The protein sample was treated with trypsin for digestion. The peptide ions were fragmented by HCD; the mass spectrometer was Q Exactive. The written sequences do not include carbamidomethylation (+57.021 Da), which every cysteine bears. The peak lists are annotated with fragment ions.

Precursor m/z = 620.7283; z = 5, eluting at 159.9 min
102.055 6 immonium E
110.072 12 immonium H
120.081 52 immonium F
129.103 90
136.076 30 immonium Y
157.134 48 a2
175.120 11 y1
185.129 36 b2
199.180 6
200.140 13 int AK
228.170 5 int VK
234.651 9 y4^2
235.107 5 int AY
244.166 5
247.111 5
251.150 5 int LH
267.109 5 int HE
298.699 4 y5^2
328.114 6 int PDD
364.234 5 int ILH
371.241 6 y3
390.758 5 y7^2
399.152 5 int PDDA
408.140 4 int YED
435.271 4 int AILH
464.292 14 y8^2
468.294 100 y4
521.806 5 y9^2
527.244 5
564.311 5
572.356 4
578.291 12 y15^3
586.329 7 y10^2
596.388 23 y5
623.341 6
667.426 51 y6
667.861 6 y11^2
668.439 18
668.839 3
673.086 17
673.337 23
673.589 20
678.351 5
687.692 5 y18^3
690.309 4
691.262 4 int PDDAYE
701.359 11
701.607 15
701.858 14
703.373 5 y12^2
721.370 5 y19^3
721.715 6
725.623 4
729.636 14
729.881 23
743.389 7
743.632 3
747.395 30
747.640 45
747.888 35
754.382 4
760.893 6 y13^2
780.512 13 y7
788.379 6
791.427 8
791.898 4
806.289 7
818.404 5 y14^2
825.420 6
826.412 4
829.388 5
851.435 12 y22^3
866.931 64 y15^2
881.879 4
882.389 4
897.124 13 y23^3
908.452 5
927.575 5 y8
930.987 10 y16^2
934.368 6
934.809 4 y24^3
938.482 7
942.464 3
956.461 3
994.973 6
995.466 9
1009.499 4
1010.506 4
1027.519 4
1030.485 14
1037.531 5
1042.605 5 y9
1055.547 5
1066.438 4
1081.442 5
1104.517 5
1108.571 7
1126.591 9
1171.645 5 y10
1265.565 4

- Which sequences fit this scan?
  IAILHENFTTVKPDDAYEDFIAKPPVR
Estimated confidence: 0.99
Other contenders: nothing close

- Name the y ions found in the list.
  y1, y3, y4, y5, y6, y7, y8, y9, y10, y11, y12, y13, y14, y15, y16, y18, y19, y22, y23 and y24.